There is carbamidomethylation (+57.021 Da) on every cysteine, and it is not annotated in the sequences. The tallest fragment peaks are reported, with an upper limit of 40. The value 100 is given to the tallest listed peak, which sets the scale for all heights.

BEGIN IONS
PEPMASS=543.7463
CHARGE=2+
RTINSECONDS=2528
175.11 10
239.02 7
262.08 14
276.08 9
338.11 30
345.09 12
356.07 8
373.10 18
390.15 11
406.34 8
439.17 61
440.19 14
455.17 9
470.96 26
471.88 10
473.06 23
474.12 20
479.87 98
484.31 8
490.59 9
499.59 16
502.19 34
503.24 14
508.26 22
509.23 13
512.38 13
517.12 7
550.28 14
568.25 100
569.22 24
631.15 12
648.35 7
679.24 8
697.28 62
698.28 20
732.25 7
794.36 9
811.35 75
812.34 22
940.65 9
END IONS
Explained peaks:
y1 +R	175.11
y2 +Y	338.11
y3 +T	439.17
y4 +E	568.25
y5 +E	697.28
y6 +N	811.35
y6^2	406.34
y7^2 +F	479.87
y8^2 +G	508.26
b3 +AGF	276.08
b4 +N	390.15
b6 +EE	648.35
y4-H2O	550.28
y5-H2O	679.24
y6-NH3	794.36
b4-NH3	373.10
b5-NH3	502.19
b6-NH3	631.15
b7-NH3	732.25
y3 iso1	440.19
b5-NH3 iso1	503.24
y4 iso1	569.22
y5 iso1	698.28
y6 iso1	812.34
Best match: AGFNEETYR (firm, 99%)
Modifications: none | Theoretical neutral mass: 1085.4778 Da | Share of listed intensity explained: 77% | Backbone bonds with an ion: 8 of 8 | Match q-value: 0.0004 | Taxon: Mesomycoplasma hyopneumoniae | Precursor neutral mass: 1085.478 Da | Cleavage: one end was not made by the enzyme

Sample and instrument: The study's record names Mesomycoplasma hyopneumoniae 232 and Mycoplasma feriruminatoris. Sample details: strain: 232; material: cells; medium: Hayflick medium without glucose with 0.5% sodium pyruvate; time: 48 h growth. The proteins had been digested by trypsin. The peptide ions were fragmented by CID; the mass spectrometer was LTQ Orbitrap Velos. The fragment scans are low resolution (about ±0.5 m/z).